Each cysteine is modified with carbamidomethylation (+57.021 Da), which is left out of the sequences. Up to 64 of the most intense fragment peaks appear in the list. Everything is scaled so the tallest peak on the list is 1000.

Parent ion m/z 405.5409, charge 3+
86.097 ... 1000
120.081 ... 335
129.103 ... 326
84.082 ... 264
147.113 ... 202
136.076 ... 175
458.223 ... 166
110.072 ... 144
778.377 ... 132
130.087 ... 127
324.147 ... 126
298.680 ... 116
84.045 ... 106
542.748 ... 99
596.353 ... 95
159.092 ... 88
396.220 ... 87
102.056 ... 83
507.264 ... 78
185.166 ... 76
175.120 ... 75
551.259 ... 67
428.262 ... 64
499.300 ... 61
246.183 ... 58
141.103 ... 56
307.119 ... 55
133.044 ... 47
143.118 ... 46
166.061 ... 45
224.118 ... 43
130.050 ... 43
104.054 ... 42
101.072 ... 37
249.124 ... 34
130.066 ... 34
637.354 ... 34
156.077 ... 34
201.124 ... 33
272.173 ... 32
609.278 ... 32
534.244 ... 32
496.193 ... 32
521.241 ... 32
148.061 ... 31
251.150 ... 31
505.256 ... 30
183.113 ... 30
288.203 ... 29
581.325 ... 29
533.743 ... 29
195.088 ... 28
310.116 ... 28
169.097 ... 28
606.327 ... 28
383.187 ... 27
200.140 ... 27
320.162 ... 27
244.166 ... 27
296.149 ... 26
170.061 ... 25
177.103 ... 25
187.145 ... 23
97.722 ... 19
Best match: IWHGDVTCVK, 99%
PTMs: only the fixed ones | Molecular formula: C54H83N15O15S | Theoretical neutral mass: 1213.5914 Da | Mass error: +7.8 ppm | Share of listed intensity explained: 59% | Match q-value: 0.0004 | From protein: Myotrophin (NEMVEDRAFT_v1g236771, A7RZ60) | Protein's organism: Nematostella vectensis | Observed mass: 1213.601 Da
Ions assigned: 84.082 is immonium K-NH3, 86.097 is immonium L/I, 110.072 is immonium H, 129.103 is y1-H2O, 130.087 is y1-NH3, 133.044 is immonium C(cam), 147.113 is y1, 159.092 is immonium W, 183.113 is int(VT-H2O), 195.088 is int(HG), 201.124 is int(VT), 246.183 is y2, 272.173 is a2, 296.149 is int(WH-CO), 310.116 is int(HGD), 324.147 is int(WH), 458.223 is y8++, 496.193 is int(WHGD), 507.264 is y4, 542.748 is y9-NH3++, 551.259 is y9++, 606.327 is y5, 609.278 is b5, 778.377 is y7

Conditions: The sample was prepared from Nematostella vectensis. The study asks how abiotic stress affects venom (toxin) production in the sea anemone Nematostella vectensis from populations along a latitudinal cline. For proteomics, female polyps from a Massachusetts and a North Carolina population were exposed to a combined stress (heat, salinity, UV) or kept at control conditions, and their proteomes were compared by label-free quantification, with control and stress samples run in pairs and technical triplicates. Experimental condition: material: whole polyps (3 females pooled); strain: North Carolina population; treatment: control (20 °C, normal conditions). Enzymatic digestion was performed using trypsin. Instrument: Q Exactive (fragmentation by HCD).